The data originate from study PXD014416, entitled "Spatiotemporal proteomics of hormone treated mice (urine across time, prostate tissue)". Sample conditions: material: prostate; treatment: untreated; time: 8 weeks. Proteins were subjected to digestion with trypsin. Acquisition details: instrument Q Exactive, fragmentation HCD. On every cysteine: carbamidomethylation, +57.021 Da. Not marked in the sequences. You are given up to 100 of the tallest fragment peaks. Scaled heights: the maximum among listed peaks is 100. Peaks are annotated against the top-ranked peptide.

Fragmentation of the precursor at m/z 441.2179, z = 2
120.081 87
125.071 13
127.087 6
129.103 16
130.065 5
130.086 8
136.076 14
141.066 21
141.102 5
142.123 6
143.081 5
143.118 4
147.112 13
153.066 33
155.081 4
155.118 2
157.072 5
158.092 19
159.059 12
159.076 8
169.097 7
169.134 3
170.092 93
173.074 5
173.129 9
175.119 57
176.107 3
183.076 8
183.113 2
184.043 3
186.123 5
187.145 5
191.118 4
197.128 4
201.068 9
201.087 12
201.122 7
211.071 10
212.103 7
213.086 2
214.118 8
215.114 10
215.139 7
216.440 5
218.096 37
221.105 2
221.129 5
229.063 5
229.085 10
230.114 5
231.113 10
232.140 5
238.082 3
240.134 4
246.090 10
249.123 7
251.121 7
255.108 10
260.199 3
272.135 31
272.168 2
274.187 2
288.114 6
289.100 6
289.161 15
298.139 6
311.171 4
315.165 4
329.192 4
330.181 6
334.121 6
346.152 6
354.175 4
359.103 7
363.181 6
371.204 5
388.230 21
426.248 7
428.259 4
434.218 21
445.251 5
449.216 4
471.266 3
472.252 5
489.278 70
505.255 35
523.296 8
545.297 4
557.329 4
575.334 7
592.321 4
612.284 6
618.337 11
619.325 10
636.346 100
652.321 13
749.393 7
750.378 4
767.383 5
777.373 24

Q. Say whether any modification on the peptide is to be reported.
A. None to report.

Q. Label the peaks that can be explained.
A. 120.081 = immonium F | 158.092 = y1-NH3 | 173.129 = int(TV-CO) | 175.119 = y1 | 183.113 = int(TV-H2O) | 186.123 = int(VN-CO) | 201.122 = int(TV) | 214.118 = int(VN) | 218.096 = a2 | 221.129 = int(FT-CO) | 229.063 = b2-NH3 | 231.113 = int(FT-H2O) | 246.090 = b2 | 249.123 = int(FT) | 272.135 = y2-NH3 | 289.161 = y2 | 315.165 = int(TVN) | 371.204 = y3-NH3 | 388.230 = y3 | 471.266 = y4-H2O | 472.252 = y4-NH3 | 489.278 = y4 | 618.337 = y5-H2O | 619.325 = y5-NH3 | 636.346 = y5 | 767.383 = y6

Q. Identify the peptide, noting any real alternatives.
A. NMFTVNR
Probability correct: 99%
Next best: none in contention

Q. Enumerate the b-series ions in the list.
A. b2.

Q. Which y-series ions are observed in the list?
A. y1, y2, y3, y4, y5 and y6.